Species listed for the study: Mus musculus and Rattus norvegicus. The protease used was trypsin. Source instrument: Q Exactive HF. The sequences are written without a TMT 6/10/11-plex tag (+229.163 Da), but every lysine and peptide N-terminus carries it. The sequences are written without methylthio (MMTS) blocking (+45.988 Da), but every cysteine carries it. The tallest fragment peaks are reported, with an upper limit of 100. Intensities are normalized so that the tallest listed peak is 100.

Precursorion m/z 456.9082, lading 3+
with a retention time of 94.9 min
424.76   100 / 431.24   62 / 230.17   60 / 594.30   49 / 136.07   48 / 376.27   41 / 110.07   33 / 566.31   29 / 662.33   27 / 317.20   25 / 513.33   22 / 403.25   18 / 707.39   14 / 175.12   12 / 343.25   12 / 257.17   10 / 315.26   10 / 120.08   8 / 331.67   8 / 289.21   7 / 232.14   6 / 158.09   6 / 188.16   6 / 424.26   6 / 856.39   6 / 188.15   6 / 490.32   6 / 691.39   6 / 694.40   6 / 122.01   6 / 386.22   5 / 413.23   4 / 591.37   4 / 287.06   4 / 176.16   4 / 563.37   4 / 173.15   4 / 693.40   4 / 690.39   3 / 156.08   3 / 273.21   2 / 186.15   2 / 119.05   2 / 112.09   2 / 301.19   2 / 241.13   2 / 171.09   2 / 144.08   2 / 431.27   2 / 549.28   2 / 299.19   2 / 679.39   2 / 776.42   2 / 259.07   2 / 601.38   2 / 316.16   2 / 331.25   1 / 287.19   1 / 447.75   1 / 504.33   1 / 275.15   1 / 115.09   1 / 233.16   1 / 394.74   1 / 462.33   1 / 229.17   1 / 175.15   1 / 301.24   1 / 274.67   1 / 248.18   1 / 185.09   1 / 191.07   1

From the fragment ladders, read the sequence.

The neutral mass calculated from the precursor m/z 456.9082 and charge 3+ is 1367.703 Da.

In the y series, reading runs from the C-terminus and begins at water plus a proton (19.018):
y1 376.27: +357.25 = K(+229.16)
y2 513.33: +137.06 = H
y3 662.33: +149.00 = C(+45.99)
Gap between the last y ion and the whole peptide (MH+): 706.38 = a gap (residues unknown)

Series: b; read from: N-terminus; start: a proton (1.007):
b1 317.20: +316.19 = S with the terminal +229.16
b2 431.24: +114.04 = N
b3 594.30: +163.06 = Y
b4 707.39: +113.09 = L/I
b5 856.39: +149.00 = C(+45.99)
The whole peptide (MH+ - H2O) lies 494.31 above the last b ion, matching a gap that may be H + K(+229.16) (this step gives no order)

Peptide matched to the spectrum: SNYICHK, computed mass 1367.710 Da. Note that the steps do not separate L from I.

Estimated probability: 99%
Marked peaks:
y_1 376.27
y_2 513.33
y_2 2+ 257.17
y_3 662.33
y_3 2+ 331.67
b_1 317.20
b_2 431.24
b_3 594.30
b_4 707.39
b_5 856.39
b_2-H2O 413.23
a_1 289.21
a_2 403.25
a_3 566.31
a_4 679.39
int CH-CO 259.07
int CH 287.06
immonium H 110.07
immonium Y 136.07
tag ion 230.17